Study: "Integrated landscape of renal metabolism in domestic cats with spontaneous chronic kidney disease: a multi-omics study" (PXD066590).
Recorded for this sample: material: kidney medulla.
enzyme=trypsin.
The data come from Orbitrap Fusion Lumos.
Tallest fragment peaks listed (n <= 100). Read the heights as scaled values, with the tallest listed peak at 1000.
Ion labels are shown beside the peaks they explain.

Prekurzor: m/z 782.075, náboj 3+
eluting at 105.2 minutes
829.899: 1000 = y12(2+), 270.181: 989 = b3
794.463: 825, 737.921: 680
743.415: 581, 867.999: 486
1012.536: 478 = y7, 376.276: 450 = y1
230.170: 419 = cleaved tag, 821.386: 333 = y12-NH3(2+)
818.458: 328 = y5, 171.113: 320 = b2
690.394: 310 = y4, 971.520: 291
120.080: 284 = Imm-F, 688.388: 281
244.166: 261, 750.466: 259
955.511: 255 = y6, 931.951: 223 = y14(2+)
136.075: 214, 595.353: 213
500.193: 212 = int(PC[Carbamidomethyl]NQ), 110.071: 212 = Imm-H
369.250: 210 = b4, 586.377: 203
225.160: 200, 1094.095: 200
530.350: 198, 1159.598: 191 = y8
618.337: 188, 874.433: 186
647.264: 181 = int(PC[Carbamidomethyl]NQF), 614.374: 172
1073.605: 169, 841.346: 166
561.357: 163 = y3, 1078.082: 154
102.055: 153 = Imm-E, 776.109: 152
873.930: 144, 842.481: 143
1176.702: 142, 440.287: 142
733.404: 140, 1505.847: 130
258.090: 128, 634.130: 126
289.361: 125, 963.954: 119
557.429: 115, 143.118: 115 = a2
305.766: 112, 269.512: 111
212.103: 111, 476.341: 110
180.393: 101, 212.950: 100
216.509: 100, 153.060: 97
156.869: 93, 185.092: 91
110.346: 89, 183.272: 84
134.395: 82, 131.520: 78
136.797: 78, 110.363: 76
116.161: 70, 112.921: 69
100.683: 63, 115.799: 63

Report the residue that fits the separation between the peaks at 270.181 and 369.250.
The interval measures 99.069 and matches valine (V), residue mass 99.068.

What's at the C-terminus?
Lysine [K].

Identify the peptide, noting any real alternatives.
GLVVLGFPC[Carbamidomethyl]NQFGHQENAK[TMT6plex]
Reliability: very strong, 99%
Runners-up: none

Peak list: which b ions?
b2, b3 and b4.